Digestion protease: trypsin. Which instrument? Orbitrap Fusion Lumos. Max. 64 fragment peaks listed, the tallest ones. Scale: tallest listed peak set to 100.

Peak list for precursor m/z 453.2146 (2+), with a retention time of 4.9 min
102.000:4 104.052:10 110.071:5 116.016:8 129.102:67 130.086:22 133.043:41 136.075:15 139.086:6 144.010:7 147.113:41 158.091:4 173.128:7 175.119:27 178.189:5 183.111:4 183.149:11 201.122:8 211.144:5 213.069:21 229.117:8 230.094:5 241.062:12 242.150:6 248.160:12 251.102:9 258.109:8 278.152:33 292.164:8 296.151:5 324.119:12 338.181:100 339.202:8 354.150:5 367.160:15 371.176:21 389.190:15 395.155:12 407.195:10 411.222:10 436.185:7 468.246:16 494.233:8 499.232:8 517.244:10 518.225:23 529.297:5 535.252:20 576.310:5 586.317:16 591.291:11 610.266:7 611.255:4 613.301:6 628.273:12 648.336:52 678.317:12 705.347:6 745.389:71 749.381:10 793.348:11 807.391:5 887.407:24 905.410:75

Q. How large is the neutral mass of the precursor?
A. 904.415 Da; that is (m/z − 1.00728) times 2.

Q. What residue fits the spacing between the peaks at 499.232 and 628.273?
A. A difference of 129.041 is observed; it matches glutamate (E), residue mass 129.043.

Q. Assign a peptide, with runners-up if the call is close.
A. C[Carbamidomethyl]PLQEMK
ID confidence: 0.99

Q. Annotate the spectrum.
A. [(745.389, "y(6)"), (129.102, "y(1)-H2O"), (648.336, "y(5)"), (133.043, "a(1)"), (147.113, "y(1)"), (278.152, "y(2)"), (518.225, "y(4)-NH3"), (130.086, "y(1)-NH3"), (371.176, "b(3)"), (535.252, "y(4)"), (468.246, "int(PLQE)"), (628.273, "b(5)"), (517.244, "y(4)-H2O"), (104.052, "imm(M)"), (407.195, "y(3)"), (339.202, "int(PLQ)"), (499.232, "b(4)"), (610.266, "b(5)-H2O"), (230.094, "a(2)")]

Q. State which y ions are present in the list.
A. y1, y2, y3, y4, y5 and y6.

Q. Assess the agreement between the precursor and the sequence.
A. The theoretical value, m/z 453.2146, yields a relative error of 0.0 ppm.

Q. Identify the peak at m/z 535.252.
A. m/z 535.252 is due to y(4), that is, the last 4 residues (QEMK), charge 1+.

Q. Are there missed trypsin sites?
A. No.